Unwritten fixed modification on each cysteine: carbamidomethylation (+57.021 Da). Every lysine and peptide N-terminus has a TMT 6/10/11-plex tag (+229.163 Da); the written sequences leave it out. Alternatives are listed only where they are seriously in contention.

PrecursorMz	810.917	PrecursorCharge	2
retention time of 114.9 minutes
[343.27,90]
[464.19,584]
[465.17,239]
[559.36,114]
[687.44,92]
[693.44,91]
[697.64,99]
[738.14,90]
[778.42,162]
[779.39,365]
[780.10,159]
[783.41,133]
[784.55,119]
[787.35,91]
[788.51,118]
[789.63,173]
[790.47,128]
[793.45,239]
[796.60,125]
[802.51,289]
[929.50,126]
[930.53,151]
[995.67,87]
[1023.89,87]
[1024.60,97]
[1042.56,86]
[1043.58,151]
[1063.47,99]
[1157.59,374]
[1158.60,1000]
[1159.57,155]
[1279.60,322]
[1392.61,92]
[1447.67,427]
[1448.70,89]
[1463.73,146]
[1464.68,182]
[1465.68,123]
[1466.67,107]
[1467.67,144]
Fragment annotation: 464.19 = y_4 | 343.27 = b_1 +L | 559.36 = b_3 +SE | 687.44 = b_4 +Q | 929.50 = b_6 +EL | 1042.56 = b_7 +L | 1157.59 = b_8 +D | 787.35 = y_7-H2O | 1024.60 = b_7-H2O | 788.51 = a_5 | 465.17 = y_4 M+1
Match: LSEQELLDSSDR
Confidence in the match: confident, 99%
Explained intensity: 27%
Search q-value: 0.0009
Order not shown by the fragments: S2-E3, E5-L6, S9-R12

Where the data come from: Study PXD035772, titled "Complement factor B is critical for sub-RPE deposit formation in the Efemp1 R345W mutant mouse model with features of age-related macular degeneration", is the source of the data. The analysed material came from Mus musculus. The proteins underwent trypsin digestion. MS2 spectra: CID, acquired on Orbitrap Fusion Lumos. Low-resolution MS/MS; allow 0.5 m/z on fragment masses.